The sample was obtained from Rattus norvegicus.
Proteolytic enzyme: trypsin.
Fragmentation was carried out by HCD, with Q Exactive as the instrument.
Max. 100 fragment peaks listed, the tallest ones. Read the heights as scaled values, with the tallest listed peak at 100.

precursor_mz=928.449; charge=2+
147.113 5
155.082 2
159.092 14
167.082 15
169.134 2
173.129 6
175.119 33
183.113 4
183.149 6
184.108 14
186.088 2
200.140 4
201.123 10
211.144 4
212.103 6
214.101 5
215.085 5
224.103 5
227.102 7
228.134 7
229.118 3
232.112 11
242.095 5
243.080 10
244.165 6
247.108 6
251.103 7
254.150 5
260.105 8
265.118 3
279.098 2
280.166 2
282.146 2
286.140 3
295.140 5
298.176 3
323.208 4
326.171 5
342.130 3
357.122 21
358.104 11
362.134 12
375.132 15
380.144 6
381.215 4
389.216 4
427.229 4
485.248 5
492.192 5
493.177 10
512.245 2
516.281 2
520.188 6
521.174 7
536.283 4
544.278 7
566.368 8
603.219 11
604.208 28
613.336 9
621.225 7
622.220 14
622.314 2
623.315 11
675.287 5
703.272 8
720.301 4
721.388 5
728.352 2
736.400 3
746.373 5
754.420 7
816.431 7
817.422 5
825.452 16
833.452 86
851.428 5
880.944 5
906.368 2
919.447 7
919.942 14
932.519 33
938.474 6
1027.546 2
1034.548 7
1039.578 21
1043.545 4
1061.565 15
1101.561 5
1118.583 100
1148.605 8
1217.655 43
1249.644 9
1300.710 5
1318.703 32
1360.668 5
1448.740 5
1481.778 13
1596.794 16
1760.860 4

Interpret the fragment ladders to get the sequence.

Neutral precursor mass: 1854.883 Da, from m/z 928.449 at charge 2+.

y series, C-terminal end first, starting from the mass of water plus a proton (19.018):
y1 175.119: +156.101 = R
y3 389.216: +214.097 = maybe D + V; order not shown
y4 536.283: +147.067 = F
y5 623.315: +87.032 = S
y6 736.400: +113.085 = L/I
y7 833.452: +97.052 = P
y8 932.519: +99.067 = V
y9 1061.565: +129.046 = E
y10 1118.583: +57.018 = G
y11 1217.655: +99.072 = V
y12 1318.703: +101.048 = T
y13 1481.778: +163.075 = Y
y14 1596.794: +115.016 = D
What remains between the final y ion and the whole peptide (MH+)? 259.10 = maybe C + R, or M + Q; order not shown

b ladder, read from the N-terminal end, beginning with a proton (1.007):
b2 260.105: +259.098 = maybe C + R, or M + Q; order not shown
b3 375.132: +115.027 = D

Sequence with mass gaps: [gap 259.098]DYTVGEVPLSF[gap 214.097]R. Read L as L or I.

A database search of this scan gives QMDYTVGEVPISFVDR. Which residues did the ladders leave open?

259.098 Da is QM, whose residues add up to 259.099.
214.097 Da is VD, whose residues add up to 214.095.
The peptide's calculated mass is 1854.882 Da.

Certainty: 0.99
Annotated peaks: 1118.583 = y10, 833.452 = y7, 1217.655 = y11, 175.119 = y1, 932.519 = y8, 1318.703 = y12, 357.122 = b3-18, 1596.794 = y14, 375.132 = b3, 1061.565 = y9, 622.220 = b5-17, 919.942 = p-17^2+, 1481.778 = y13, 362.134 = int(DYT-18), 358.104 = b3-17, 623.315 = y5, 232.112 = a2, 201.123 = int(TV), 243.080 = b2-17, 260.105 = b2, 919.447 = p-18^2+, 251.103 = int(DY-28), 816.431 = y7-17, 521.174 = b4-17, 520.188 = b4-18, 173.129 = int(TV-28), 247.108 = int(YT-18), 183.149 = int(PI-28), 380.144 = int(DYT), 1101.561 = y10-17, 242.095 = b2-18, 326.171 = int(EVP), 1043.545 = y9-18, 720.301 = b6-18, 183.113 = int(TV-18), 536.283 = y4, 211.144 = int(PI), 389.216 = y3, 265.118 = int(YT), 298.176 = int(PIS), 286.140 = int(VGE), 229.118 = int(EV), 736.400 = y6, 280.166 = int(PIS-18), 906.368 = b8-18, 279.098 = int(DY)